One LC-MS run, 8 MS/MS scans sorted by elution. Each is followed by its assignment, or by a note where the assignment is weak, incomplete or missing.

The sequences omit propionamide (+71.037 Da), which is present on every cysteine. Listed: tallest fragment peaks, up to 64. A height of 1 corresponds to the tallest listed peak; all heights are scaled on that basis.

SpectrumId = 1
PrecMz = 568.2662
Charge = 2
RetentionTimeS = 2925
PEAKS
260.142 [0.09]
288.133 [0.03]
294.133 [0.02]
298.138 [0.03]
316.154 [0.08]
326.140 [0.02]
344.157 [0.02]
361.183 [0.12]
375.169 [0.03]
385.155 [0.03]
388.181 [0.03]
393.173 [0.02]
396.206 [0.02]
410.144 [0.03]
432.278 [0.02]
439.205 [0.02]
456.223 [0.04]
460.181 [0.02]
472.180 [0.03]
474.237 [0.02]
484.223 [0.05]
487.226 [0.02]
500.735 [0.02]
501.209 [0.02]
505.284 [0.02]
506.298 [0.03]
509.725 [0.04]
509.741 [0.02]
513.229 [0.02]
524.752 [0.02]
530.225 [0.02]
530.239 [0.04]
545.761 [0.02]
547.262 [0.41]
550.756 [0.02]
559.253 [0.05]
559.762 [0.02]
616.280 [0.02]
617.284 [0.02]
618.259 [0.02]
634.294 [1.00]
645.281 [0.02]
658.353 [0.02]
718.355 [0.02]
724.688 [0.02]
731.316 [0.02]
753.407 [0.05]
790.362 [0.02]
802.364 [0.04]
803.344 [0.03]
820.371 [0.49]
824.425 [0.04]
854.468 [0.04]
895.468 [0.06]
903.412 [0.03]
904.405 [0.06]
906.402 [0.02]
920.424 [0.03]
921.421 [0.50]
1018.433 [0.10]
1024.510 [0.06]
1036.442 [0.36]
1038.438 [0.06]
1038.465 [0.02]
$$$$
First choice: VDTWSWGER, probability 99%
Error: +7.4 ppm | Source protein: Galectin-3-binding protein (LGALS3BP, Q08380)
Peak identities:
y3: 361.18
y4: 547.26
y5: 634.29
y6: 820.37
y7: 921.42
y8: 1036.44
b3: 316.15
y3-NH3: 344.16
y4-NH3: 530.24
y5-H2O: 616.28
y6-H2O: 802.36
y6-NH3: 803.34
y7-H2O: 903.41
y8-H2O: 1018.43
y8-H2O++: 509.73
b3-H2O: 298.14
b4-H2O: 484.22
p-H2O++: 559.25
internal TW: 288.13
internal TWS: 375.17
internal SWGE: 460.18

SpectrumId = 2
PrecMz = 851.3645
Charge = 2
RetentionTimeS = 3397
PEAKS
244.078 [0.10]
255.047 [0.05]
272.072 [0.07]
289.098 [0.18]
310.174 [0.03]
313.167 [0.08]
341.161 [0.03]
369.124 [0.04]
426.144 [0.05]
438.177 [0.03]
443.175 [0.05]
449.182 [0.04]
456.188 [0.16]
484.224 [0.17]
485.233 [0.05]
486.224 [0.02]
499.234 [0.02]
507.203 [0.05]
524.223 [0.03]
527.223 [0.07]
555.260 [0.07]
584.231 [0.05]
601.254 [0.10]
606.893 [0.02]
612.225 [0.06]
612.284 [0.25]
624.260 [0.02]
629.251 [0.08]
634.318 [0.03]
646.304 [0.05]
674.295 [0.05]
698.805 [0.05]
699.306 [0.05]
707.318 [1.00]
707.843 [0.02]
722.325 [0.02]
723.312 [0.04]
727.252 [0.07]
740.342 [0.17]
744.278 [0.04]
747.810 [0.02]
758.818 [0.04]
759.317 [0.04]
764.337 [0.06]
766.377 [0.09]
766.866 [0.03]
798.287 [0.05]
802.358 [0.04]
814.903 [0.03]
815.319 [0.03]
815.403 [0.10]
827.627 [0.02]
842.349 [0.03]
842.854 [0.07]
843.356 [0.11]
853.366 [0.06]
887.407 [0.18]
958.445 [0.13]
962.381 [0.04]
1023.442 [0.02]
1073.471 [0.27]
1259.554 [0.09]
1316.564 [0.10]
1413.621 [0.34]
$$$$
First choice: CNPGWDAFQGACYK, probability 99%
Error: +4.1 ppm | Source protein: Brevican core protein (BCAN, Q96GW7)
Peak identities:
y2: 310.17
y3: 484.22
y4: 555.26
y5: 612.28
y6: 740.34
y7: 887.41
y8: 958.45
y9: 1073.47
y10: 1259.55
y11: 1316.56
y12: 1413.62
y12++: 707.32
y13++: 764.34
b2: 289.10
b4: 443.18
b5: 629.25
b6: 744.28
b7: 815.32
b8: 962.38
y6-NH3: 723.31
y12-NH3++: 698.81
b2-NH3: 272.07
b3-NH3: 369.12
b4-NH3: 426.14
b5-NH3: 612.23
b6-NH3: 727.25
b7-NH3: 798.29
a5: 601.25
p-H2O++: 842.35
p-NH3++: 842.85
internal PGW: 341.16
internal PGWD: 456.19
internal PGWDA: 527.22
internal PGWDAF: 674.30
y12-NH3++ iso1: 699.31
p-NH3++ iso1: 843.36

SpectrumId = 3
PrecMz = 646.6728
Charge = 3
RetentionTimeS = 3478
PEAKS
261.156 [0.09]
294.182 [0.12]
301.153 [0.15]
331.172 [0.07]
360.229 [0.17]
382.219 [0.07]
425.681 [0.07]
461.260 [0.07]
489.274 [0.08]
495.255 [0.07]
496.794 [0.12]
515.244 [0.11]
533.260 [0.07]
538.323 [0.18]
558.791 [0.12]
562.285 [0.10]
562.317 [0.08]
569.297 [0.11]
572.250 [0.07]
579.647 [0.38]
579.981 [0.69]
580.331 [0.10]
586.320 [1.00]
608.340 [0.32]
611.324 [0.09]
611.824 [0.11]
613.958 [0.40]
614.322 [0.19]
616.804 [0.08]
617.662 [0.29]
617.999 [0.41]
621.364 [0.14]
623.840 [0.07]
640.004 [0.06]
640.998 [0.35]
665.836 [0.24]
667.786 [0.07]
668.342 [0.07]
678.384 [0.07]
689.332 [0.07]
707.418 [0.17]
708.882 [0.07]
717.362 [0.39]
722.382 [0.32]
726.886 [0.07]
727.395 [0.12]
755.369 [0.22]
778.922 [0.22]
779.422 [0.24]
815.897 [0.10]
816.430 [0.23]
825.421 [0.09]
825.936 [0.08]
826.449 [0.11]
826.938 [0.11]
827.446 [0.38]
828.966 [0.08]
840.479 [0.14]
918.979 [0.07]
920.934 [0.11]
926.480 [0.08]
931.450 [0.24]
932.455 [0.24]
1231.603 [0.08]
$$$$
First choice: SNT(-18.01)PILVDGKDVMPEVNK, probability 50%; else S(-18.01)NTPILVDGKDVMPEVNK, probability 40%
Source protein: Glucose-6-phosphate isomerase (GPI, P06744)
Peak identities, taking the likeliest candidate:
y2: 261.16
y3: 360.23
y4: 489.27
y5: 586.32
y6: 717.36
y7: 816.43
y8: 931.45
y10++: 558.79
y11: 1231.60
y12++: 665.84
y13++: 722.38
y14++: 778.92
y15++: 827.45
y16+++: 579.65
y17+++: 617.66
b5: 495.26
b6: 608.34
b7: 707.42
b12++: 611.32
y5-NH3: 569.30
b13-NH3++: 668.34
p-NH3+++: 641.00
internal T(-18.01)PI: 294.18
internal DGK: 301.15
internal PILVD: 538.32
y16+++ iso1: 579.98
b12++ iso1: 611.82
y17+++ iso1: 618.00
y14++ iso1: 779.42
y8 iso1: 932.46

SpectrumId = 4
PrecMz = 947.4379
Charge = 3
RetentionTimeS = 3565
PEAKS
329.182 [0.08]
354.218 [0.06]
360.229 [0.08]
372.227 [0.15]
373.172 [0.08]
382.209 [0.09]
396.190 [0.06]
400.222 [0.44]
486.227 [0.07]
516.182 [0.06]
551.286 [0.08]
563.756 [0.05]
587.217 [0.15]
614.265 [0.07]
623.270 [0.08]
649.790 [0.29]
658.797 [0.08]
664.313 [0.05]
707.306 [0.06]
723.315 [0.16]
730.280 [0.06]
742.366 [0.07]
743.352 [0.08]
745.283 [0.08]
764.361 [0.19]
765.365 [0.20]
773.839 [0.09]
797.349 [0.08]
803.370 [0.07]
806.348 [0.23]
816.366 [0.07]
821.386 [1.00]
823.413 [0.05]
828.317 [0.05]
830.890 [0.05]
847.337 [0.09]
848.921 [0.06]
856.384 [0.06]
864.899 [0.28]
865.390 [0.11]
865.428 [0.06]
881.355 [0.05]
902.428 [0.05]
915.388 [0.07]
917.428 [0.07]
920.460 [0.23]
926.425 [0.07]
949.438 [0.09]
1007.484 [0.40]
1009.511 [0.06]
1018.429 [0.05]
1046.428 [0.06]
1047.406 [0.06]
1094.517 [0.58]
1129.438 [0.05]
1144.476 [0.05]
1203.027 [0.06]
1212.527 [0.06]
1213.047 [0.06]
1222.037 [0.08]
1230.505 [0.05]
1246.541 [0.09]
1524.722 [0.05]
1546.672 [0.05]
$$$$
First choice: SAGLAPDCEASATAETTVSSVGTCE(+14.02)AAGK, probability 25%; else SAGLAPDCEASATAETTVSSVGTCEAAGK(+14.02), probability 10%
Peak identities, taking the likeliest candidate:
y7: 764.36
y8: 821.39
y9: 920.46
y10: 1007.48
y11: 1094.52
y15: 1524.72
b4: 329.18
b5: 400.22
b9: 915.39
b16: 1546.67
y8-H2O: 803.37
y24-NH3++: 1212.53
b5-H2O: 382.21
a5: 372.23
internal ATAE: 373.17
internal PDCEA: 587.22

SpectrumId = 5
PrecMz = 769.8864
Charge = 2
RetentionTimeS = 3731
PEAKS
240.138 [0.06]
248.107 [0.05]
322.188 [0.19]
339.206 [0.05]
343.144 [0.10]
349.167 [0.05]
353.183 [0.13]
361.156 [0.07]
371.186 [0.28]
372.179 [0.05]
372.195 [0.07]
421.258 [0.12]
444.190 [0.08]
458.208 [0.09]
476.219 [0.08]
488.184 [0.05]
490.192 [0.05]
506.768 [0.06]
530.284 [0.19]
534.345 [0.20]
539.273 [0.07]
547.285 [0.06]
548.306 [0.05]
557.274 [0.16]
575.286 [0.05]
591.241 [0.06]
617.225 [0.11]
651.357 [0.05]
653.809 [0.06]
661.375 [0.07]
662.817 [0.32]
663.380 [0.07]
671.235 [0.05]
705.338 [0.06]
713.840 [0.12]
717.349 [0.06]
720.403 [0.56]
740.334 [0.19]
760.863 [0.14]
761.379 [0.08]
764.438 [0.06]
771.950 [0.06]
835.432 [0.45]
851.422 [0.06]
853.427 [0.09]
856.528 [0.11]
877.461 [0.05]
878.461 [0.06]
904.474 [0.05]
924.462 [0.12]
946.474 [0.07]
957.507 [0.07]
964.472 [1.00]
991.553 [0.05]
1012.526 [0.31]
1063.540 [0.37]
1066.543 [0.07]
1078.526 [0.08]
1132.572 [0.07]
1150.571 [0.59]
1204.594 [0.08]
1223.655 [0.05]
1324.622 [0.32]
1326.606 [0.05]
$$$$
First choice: LTCSVEDGELVFR, probability 99%
Error: +8.8 ppm | Source protein: Phytanoyl-CoA hydroxylase-interacting protein (PHYHIP, Q92561)
Peak identities:
y2: 322.19
y3: 421.26
y4: 534.35
y5: 663.38
y6: 720.40
y7: 835.43
y8: 964.47
y9: 1063.54
y10: 1150.57
y11: 1324.62
y11++: 662.82
b4: 476.22
b5: 575.29
y8-H2O: 946.47
y10-H2O: 1132.57
y11-H2O++: 653.81
b4-H2O: 458.21
b5-H2O: 557.27
p-H2O++: 760.86
p-NH3++: 761.38
internal CSV-H2O: 343.14
internal CSV: 361.16

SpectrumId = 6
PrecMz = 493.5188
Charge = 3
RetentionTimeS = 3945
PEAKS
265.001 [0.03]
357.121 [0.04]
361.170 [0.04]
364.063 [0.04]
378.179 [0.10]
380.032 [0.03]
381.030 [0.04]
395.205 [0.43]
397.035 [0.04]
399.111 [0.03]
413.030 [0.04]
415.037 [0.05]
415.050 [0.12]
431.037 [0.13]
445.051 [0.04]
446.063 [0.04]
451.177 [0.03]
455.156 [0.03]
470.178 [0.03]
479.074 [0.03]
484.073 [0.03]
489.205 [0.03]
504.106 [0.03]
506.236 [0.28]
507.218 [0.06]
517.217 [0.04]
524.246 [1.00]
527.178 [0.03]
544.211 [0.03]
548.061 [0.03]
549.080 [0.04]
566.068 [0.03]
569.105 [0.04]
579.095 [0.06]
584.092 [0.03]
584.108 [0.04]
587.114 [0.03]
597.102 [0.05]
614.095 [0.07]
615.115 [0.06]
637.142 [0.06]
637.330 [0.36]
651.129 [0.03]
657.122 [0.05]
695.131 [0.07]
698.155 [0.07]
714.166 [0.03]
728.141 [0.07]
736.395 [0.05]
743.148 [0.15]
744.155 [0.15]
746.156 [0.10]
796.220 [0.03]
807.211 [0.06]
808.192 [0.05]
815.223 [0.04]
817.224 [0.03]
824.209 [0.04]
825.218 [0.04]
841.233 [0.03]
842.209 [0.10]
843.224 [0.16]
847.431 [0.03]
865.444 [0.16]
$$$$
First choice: DDGSWEVIEGYR, carrying an iron(III) ion in place of three protons (+52.911 Da) at an undetermined site, probability 40%
Peak identities:
y3: 395.21
y4: 524.25
y5: 637.33
y6: 736.40
y7: 865.44
b5: 614.10
b6: 743.15
b7: 842.21
y3-NH3: 378.18
y4-H2O: 506.24
y4-NH3: 507.22
y7-H2O: 847.43
b7-H2O: 824.21
b7-H2O iso1: 825.22

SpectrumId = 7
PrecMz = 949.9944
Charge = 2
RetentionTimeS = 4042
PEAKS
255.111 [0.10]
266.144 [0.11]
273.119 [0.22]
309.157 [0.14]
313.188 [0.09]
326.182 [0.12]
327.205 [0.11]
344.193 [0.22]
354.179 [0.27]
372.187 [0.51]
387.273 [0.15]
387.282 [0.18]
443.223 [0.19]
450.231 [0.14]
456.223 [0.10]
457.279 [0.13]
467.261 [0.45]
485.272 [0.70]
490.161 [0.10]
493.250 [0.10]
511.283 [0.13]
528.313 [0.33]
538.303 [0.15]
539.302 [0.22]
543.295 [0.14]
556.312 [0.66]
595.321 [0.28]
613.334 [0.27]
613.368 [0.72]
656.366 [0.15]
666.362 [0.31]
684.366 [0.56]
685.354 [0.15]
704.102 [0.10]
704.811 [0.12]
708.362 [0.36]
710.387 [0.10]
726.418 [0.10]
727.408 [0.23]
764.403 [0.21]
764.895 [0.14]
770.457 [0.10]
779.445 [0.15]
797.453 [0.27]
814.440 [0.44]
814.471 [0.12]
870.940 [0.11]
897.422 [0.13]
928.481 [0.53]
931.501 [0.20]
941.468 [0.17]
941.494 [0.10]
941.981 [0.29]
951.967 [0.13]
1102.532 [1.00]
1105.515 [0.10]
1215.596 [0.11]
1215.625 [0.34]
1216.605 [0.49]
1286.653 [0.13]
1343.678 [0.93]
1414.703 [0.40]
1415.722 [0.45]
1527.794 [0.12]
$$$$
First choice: SAGGVLAGALCNSNPELVR, probability 99%
Error: +3.3 ppm | Source protein: Prolyl endopeptidase-like (PREPL, Q4J6C6)
Peak identities:
y3: 387.27
y5: 613.37
y6: 727.41
y7: 814.44
y8: 928.48
y9: 1102.53
y10: 1215.63
y11: 1286.65
y12: 1343.68
y13: 1414.70
y14: 1527.79
y14++: 764.40
b4: 273.12
b5: 372.19
b6: 485.27
b7: 556.31
b8: 613.33
b9: 684.37
b10: 797.45
y6-NH3: 710.39
b4-H2O: 255.11
b5-H2O: 354.18
b6-H2O: 467.26
b7-H2O: 538.30
b8-H2O: 595.32
b9-H2O: 666.36
b10-H2O: 779.45
a5: 344.19
a6: 457.28
a7: 528.31
p-NH3++: 941.47
internal LAGA: 313.19
internal GGVL: 327.21

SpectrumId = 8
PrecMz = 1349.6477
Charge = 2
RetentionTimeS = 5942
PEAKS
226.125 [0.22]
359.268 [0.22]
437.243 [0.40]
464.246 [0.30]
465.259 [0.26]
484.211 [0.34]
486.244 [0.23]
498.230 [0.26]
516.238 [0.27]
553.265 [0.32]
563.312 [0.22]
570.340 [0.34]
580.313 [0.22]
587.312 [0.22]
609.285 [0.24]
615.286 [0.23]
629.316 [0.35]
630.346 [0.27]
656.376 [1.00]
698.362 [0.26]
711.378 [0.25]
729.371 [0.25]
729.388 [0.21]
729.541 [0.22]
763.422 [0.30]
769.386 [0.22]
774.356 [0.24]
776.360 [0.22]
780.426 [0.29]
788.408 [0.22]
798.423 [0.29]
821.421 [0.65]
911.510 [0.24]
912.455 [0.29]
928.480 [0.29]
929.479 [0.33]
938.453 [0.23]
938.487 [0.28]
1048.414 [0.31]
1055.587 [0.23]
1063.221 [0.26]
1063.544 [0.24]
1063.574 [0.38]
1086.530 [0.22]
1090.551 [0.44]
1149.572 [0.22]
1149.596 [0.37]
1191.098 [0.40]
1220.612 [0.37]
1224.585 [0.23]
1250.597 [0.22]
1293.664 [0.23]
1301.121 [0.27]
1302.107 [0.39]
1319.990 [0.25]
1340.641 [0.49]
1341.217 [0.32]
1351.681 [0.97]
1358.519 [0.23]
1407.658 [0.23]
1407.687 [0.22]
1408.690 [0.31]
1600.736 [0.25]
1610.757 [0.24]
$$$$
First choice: VTN(+0.98)GELLAQYMADAASELGPTTPYGK, probability 35%
Peak identities:
y4: 464.25
y11: 1149.57
y12: 1220.61
b6: 615.29
b10: 1090.55
b13: 1407.66
b5-H2O: 484.21
p-H2O++: 1340.64

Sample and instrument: Source organism: Homo sapiens. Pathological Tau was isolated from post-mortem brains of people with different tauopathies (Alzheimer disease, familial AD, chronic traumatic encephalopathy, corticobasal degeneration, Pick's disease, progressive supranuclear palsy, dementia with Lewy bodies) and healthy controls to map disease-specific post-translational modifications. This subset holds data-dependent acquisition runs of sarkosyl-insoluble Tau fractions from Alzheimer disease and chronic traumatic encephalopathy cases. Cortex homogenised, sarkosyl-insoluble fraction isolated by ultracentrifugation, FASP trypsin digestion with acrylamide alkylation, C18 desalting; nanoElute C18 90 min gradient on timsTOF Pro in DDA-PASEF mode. Sample details: material: cerebral cortex; clinical group: Alzheimer disease; extract: sarkosyl-insoluble fraction. Peptides were generated by digestion with trypsin. MS used: timsTOF Pro.